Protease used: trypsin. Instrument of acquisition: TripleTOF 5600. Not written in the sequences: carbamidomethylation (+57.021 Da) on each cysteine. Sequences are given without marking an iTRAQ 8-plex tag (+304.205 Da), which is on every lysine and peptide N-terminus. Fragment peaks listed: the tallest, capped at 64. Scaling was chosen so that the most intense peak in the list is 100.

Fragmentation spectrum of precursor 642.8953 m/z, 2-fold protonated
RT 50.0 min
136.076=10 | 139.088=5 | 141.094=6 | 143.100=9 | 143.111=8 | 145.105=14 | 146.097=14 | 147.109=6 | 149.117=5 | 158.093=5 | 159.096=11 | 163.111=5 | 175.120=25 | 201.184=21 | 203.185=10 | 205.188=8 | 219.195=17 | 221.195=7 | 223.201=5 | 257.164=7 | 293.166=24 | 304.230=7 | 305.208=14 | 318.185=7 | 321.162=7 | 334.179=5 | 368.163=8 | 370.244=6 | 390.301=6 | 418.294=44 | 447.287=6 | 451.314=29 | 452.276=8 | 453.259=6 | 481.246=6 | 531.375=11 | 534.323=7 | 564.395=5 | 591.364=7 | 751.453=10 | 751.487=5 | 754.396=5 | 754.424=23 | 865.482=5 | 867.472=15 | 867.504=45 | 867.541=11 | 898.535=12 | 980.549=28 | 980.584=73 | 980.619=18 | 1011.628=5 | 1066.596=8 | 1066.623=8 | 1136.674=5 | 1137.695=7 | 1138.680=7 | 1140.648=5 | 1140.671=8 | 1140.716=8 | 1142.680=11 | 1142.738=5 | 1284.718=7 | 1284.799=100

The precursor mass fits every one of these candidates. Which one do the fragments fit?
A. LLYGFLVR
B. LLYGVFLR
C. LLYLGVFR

The answer is A, LLYGFLVR. A count of matched b and y ions gives 9 for A, 7 for B and 6 for C.

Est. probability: 0.90
Peak labels:
m/z 136.076: Imm-Y
m/z 158.093: y1-NH3+
m/z 175.120: y1+
m/z 257.164: y2-NH3+
m/z 334.179: LYG internal
m/z 368.163: YGF internal
m/z 370.244: y3-NH3+
m/z 390.301: a1+
m/z 418.294: b1+
m/z 481.246: LYGF internal
m/z 531.375: b2+
m/z 591.364: y5+
m/z 751.453: b4+
m/z 754.424: y6+
m/z 867.504: y7+
m/z 898.535: b5+
m/z 1011.628: b6+
m/z 1284.799: p+